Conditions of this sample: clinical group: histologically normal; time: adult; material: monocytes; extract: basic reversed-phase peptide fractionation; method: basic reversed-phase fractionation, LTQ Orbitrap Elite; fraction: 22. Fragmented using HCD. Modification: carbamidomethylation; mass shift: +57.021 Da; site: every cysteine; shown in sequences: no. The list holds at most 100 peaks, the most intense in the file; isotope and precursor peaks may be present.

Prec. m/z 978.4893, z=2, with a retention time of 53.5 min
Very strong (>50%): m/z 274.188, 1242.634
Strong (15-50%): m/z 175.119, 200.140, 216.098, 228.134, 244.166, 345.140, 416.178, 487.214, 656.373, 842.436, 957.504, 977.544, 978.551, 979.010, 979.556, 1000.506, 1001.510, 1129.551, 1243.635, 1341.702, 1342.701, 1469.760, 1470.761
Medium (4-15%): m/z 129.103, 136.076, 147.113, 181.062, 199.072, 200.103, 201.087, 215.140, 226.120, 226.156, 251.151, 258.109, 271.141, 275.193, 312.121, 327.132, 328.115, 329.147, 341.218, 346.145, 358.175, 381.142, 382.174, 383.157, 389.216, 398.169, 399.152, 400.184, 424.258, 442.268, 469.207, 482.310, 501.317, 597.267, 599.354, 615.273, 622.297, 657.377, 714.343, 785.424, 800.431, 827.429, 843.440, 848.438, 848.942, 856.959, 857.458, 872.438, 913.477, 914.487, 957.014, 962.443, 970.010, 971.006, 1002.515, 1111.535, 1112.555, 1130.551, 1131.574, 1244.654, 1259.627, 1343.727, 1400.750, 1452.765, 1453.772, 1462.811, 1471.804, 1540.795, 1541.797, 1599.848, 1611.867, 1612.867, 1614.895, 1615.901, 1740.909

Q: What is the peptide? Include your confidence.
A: SQEAAQVLESAGEGPLDVR - 99%

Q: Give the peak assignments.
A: y1 (175.119); b2-NH3 (199.072); int AQ (200.103); int QV-CO (200.140); int EA (201.087); b2 (216.098); int QV (228.134); int QE (258.109); int AAQ (271.141); y2 (274.188); y2 M+1 (275.193); b3-H2O (327.132); b3-NH3 (328.115); int QEA (329.147); int QVL (341.218); b3 (345.140); b3 M+1 (346.145); y3 (389.216); b4-H2O (398.169); b4-NH3 (399.152); int QEAA (400.184); b4 (416.178); b5-H2O (469.207); b5 (487.214); b6-H2O (597.267); y5 (599.354); b6 (615.273); y6 (656.373); y6 M+1 (657.377); b7 (714.343); b8 (827.429); y8 (842.436); y8 M+1 (843.440); y9 (913.477); y9 M+1 (914.487); y10 (1000.506); y10 M+1 (1001.510); y10 M+2 (1002.515); y11-H2O (1111.535); y11 (1129.551); y11 M+1 (1130.551); y12 (1242.634); y12 M+1 (1243.635); y13 (1341.702); y13 M+1 (1342.701); y14 (1469.760); y14 M+1 (1470.761); y15 (1540.795); y15 M+1 (1541.797)

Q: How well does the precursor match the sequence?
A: Theoretical m/z = 978.4871, thus error = +2.3 ppm.

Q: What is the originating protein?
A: Leucine-rich repeat flightless-interacting protein 2 (LRRFIP2, Q9Y608), residues 551 to 569.

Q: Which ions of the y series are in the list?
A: y1, y2, y3, y5, y6, y8, y9, y10, y11, y12, y13, y14 and y15.

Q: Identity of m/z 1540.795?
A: m/z 1540.795: y15, the last 15 residues (AQVLESAGEGPLDVR), charge 1+.